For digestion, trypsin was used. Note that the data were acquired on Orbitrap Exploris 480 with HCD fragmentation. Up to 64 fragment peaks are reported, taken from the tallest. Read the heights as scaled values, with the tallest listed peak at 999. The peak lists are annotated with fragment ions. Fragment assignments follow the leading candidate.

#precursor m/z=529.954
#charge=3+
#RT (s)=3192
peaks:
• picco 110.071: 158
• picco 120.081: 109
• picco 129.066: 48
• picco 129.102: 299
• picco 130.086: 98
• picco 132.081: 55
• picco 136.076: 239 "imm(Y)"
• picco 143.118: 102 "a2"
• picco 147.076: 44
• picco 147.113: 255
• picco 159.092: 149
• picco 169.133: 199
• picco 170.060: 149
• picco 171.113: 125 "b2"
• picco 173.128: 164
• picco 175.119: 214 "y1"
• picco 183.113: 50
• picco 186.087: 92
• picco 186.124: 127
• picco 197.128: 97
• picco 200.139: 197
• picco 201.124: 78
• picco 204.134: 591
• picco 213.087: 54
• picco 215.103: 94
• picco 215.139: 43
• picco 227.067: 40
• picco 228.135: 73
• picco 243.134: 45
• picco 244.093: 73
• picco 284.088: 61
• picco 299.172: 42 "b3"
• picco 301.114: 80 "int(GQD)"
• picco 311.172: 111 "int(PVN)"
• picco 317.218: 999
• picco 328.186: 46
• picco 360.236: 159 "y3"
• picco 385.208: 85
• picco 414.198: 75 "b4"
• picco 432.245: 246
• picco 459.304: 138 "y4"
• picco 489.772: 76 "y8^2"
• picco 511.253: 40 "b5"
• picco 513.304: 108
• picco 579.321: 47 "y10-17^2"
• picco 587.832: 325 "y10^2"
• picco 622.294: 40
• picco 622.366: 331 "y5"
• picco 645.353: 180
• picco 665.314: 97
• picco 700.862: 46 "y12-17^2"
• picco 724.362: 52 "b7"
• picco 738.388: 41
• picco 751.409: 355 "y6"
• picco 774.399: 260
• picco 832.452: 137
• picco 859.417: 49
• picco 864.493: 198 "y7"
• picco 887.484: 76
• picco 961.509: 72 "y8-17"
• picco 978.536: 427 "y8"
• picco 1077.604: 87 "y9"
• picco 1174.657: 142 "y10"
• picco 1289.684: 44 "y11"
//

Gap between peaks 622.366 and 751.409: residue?
Peak-to-peak difference 129.043; matches glutamate (E), residue mass 129.043.

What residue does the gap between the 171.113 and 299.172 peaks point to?
Taking the difference yields 128.059, in agreement with glutamine (Q), residue mass 128.059.

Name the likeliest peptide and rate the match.
LGQDPVNLEYVGKR
Probability correct: 0.99